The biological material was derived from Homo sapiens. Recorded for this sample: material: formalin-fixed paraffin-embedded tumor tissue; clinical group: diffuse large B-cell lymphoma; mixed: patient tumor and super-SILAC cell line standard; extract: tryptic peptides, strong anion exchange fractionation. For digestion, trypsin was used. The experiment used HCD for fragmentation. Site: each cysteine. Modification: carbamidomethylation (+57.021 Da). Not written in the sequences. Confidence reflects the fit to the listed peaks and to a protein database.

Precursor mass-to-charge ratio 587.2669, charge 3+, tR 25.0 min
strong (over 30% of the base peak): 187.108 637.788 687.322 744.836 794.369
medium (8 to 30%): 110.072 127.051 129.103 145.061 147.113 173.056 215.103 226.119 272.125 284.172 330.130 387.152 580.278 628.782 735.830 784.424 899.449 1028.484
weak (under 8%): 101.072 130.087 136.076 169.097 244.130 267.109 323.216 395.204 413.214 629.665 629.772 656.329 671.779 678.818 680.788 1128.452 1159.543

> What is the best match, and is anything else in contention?
1. GDVDVN(deam)MEDKKDEHK (99%)

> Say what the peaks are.
  744.84 y12++
  187.11 int. DV-CO
  687.32 y11++
  637.79 y10++
  794.37 y13++
  173.06 b2
  215.10 int. DV
  735.83 y12-H2O++
  580.28 y9++
  129.10 y1-H2O
  145.06 a2
  284.17 y2
  330.13 int. DVD
  147.11 y1
  628.78 y10-H2O++
  110.07 Imm-H
  387.15 b4
  272.13 b3
  899.45 y7
  784.42 y6
  413.21 y3
  656.33 y5
  1159.54 y9
  267.11 int. EH
  130.09 y1-NH3
  395.20 y3-H2O
  244.13 a3

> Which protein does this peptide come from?
1-phosphatidylinositol 4,5-bisphosphate phosphodiesterase gamma-2 (PLCG2, P16885), residues 462 to 476.

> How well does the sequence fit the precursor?
Referenced to the computed m/z of 587.2650, the error is +3.3 ppm.

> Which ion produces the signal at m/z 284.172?
At m/z 284.172 the ion is y2, which denotes the last 2 residues (HK), charge 1+.

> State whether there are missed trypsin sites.
Count: 2. Location: after K10 and K11.